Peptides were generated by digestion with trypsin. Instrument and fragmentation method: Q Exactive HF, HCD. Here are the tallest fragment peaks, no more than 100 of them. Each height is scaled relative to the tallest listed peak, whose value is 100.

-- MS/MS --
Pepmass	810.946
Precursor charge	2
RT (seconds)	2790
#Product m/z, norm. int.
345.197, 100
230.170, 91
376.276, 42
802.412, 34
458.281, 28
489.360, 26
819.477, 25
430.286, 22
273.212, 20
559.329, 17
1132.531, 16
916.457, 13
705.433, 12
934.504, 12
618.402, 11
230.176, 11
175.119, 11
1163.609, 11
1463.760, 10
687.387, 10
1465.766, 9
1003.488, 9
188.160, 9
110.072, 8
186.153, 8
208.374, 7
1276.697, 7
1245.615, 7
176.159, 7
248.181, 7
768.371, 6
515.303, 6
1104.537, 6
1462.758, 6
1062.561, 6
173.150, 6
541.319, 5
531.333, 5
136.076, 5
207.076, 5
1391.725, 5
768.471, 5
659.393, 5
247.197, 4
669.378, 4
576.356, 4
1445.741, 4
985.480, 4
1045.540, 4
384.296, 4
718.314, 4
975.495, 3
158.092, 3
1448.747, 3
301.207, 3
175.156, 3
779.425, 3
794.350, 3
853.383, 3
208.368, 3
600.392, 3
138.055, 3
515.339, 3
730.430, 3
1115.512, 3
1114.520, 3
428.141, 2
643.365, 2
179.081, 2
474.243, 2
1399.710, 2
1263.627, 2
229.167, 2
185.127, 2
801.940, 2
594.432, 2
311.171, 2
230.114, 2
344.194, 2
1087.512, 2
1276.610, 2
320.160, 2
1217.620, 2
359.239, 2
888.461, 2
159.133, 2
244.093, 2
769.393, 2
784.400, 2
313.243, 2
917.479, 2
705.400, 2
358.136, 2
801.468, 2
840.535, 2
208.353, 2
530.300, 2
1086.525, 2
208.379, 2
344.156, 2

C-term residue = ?
Lysine [K].

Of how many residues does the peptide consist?
A total of 10 residues.

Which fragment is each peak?
376.276: y1 +K(tmt), 489.360: y2 +L, 618.402: y3 +E, 705.433: y4 +S, 819.477: y5 +N, 934.504: y6 +D, 1062.561: y7 +Q, 1163.609: y8 +T, 1276.697: y9 +I, 345.197: b1 +(tmt)-D, 458.281: b2 +I, 559.329: b3 +T, 687.387: b4 +Q, 802.412: b5 +D, 916.457: b6 +N, 1003.488: b7 +S, 1132.531: b8 +E, 1245.615: b9 +L, 600.392: y3-H2O, 801.468: y5-H2O, 917.479: y6-NH3, 1045.540: y7-NH3, 541.319: b3-H2O, 669.378: b4-H2O, 784.400: b5-H2O, 985.480: b7-H2O, 1114.520: b8-H2O, 1115.512: b8-NH3, 430.286: a2, 531.333: a3, 659.393: a4, 888.461: a6, 975.495: a7, 1104.537: a8, 1217.620: a9, 801.940: precursor-H2O 2+, 230.114: int. TQ, 244.093: int. QD, 358.136: int. QDN, 230.170: whole tag

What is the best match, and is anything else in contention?
(tmt)-DITQDNSELK(tmt)
How sure: secure, 99%